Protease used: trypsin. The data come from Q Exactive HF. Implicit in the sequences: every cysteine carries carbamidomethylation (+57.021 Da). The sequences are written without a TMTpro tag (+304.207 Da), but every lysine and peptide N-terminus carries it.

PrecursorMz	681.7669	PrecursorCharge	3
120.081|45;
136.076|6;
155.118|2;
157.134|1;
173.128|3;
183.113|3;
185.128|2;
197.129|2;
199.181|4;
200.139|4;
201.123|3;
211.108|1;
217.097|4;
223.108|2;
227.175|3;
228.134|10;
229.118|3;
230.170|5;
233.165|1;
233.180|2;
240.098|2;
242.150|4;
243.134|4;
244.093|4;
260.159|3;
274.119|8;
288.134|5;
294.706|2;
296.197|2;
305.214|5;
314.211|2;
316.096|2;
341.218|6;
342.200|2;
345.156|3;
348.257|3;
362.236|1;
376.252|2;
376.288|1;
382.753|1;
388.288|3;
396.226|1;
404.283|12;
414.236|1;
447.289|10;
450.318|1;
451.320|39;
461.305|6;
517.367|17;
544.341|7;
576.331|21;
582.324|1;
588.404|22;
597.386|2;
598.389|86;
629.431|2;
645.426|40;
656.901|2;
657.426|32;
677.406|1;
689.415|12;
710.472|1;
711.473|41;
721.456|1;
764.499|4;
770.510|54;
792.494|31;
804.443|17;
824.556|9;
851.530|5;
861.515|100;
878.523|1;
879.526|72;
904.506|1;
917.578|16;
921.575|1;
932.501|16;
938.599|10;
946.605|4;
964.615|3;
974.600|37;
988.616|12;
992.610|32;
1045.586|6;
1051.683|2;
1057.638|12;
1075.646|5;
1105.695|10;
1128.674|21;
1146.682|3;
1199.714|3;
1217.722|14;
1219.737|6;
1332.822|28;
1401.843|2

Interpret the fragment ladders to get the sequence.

The precursor m/z of 681.7669 at charge 3+ translates to a neutral mass of 2042.279 Da.

y series read C-terminus first; origin at water plus a proton (19.018):
y1 451.320: +432.302 = K(+304.21)
y2 598.389: +147.069 = F
y3 711.473: +113.084 = L/I
y4 824.556: +113.083 = L/I
y5 938.599: +114.043 = N
y6 1051.683: +113.084 = L/I
Delta (MH+ - last y): 991.60 = an open gap

b series, reading in from the N-terminus, initial value a proton (1.007):
b1 404.283: +403.276 = V with the terminal +304.21
b2 517.367: +113.084 = L/I
b3 588.404: +71.037 = A
b4 645.426: +57.022 = G
b5 792.494: +147.068 = F
b6 879.526: +87.032 = S
b7 992.610: +113.084 = L/I
b8 1105.695: +113.085 = L/I
b9 1219.737: +114.042 = N
b10 1332.822: +113.085 = L/I
Final b -> MH+ less water: 692.45 = an open gap

Result: VIAGFSLLNLLFK, 2042.279 Da (calculated). The steps do not tell L from I, so the letters chosen there are not shown by the ladders.

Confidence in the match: confident, 99%
Matched peaks:
imm F: 120.081
int IA-CO: 157.134
int SL-CO: 173.128
int SL-H2O: 183.113
int IA: 185.128
int LL-CO: 199.181
int LN-CO: 200.139
int SL: 201.123
int LL: 227.175
int LN: 228.134
int IAG: 242.150
whole tag: 305.214
int LLN: 341.218
a1: 376.288
b1: 404.283
y1: 451.320
b2: 517.367
b3: 588.404
y2: 598.389
b4: 645.426
y3: 711.473
a5: 764.499
b5: 792.494
y4: 824.556
a6: 851.530
b6-H2O: 861.515
b6: 879.526
y5-NH3: 921.575
y5: 938.599
a7: 964.615
b7-H2O: 974.600
b7: 992.610
y6: 1051.683
b8: 1105.695
b9: 1219.737
b10: 1332.822